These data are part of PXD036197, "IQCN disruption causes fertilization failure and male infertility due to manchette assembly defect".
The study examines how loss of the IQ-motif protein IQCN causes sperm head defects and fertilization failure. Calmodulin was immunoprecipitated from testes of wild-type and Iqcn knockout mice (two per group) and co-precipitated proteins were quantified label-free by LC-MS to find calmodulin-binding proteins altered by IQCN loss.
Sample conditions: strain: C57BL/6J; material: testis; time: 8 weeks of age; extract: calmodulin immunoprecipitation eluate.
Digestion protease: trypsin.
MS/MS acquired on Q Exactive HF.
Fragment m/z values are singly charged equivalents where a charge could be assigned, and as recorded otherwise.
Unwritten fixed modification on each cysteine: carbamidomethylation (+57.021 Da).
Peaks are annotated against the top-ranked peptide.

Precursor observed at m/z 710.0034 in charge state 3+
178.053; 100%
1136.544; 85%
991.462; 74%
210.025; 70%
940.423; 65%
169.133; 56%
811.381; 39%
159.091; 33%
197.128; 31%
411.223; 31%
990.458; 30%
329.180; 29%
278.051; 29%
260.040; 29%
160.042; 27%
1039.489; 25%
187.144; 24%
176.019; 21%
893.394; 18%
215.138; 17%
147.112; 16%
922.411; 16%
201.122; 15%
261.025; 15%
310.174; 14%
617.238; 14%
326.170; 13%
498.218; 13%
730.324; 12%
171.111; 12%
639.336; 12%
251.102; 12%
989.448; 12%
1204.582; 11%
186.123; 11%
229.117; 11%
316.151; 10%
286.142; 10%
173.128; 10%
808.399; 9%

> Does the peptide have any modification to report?
No, none to report.

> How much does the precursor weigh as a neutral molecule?
The m/z less the proton mass (1.00728), all multiplied by 3, is 2126.988 Da.

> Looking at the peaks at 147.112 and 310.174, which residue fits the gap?
Gap: 163.062 | Match: tyrosine (Y) | Residue mass: 163.063

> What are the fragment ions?
147.112 = y1 | 310.174 = y2 | 411.223 = y3 | 639.336 = y5 | 811.381 = y7 | 940.423 = y8 | 1039.489 = y9 | 1136.544 = y10 | 201.122 = b2 | 316.151 = b3 | 730.324 = b7 | 893.394 = b8 | 922.411 = y8-H2O | 173.128 = a2 | 326.170 = internal PVE | 498.218 = internal PVEGD

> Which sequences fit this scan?
ISDVEGEYVPVEGDEVTYK
Conf.: 0.99

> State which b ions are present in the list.
b2, b3, b7 and b8.

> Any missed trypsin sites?
Missed sites: 0.

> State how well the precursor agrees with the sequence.
From the calculated m/z, 710.0038, an error of -0.6 ppm follows.